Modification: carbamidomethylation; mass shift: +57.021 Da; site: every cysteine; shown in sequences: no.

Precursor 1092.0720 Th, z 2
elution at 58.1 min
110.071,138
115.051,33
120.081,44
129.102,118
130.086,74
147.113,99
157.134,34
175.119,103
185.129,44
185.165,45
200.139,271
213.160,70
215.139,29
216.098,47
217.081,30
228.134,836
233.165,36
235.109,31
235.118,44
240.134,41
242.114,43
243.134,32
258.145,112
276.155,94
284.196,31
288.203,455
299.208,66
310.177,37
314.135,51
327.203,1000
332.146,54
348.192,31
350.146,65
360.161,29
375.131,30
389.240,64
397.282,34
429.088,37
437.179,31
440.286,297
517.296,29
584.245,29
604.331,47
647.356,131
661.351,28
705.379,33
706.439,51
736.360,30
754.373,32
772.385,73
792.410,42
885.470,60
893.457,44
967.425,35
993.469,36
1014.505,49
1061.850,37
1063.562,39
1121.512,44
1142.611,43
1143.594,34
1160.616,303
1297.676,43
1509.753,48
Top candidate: (+43.01)-AIVLFSPDHPGLTSTSQIEK
Chance of being right: 99%
Modifications: carbamylation on the N-terminus; Share of listed intensity explained: 72%; Source protein: Nuclear receptor subfamily 2 group C member 2 (NR2C2, P49116); Protein positions: 497-516; Species: Homo sapiens; Precursor neutral mass: 2182.129 Da; Residues whose order the peaks leave open: F5-S6, P7-D8, G11-L12
Assigned peaks: 327.203 = b3, 228.134 = b2, 1160.616 = y11, 440.286 = b4, 200.139 = a2, 110.071 = imm H, 129.102 = y1-H2O, 258.145 = y2-H2O, 147.113 = y1, 276.155 = y2, 130.086 = y1-NH3, 213.160 = int. IV, 299.208 = a3, 350.146 = int. PDH, 389.240 = y3, 1509.753 = y14, 604.331 = y5, 216.098 = int. SQ, 185.165 = int. IV-CO, 893.457 = y8, 235.118 = int. HP, 120.081 = imm F, 1142.611 = y11-H2O, 1297.676 = y12, 792.410 = y7, 1063.562 = y10, 1143.594 = y11-NH3, 115.051 = b1, 705.379 = y6, 243.134 = int. IE, 235.109 = int. FS, 437.179 = int. SPDH, 348.192 = int. LFS, 215.139 = int. LT, 517.296 = y4

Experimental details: The sample material stems from Homo sapiens. Sample conditions: clinical group: histologically normal; time: adult; material: CD4+ T cells; extract: basic reversed-phase peptide fractionation; method: basic reversed-phase fractionation, LTQ Orbitrap Velos; fraction: 14. Proteolysis was carried out with trypsin. The fragments were produced by HCD.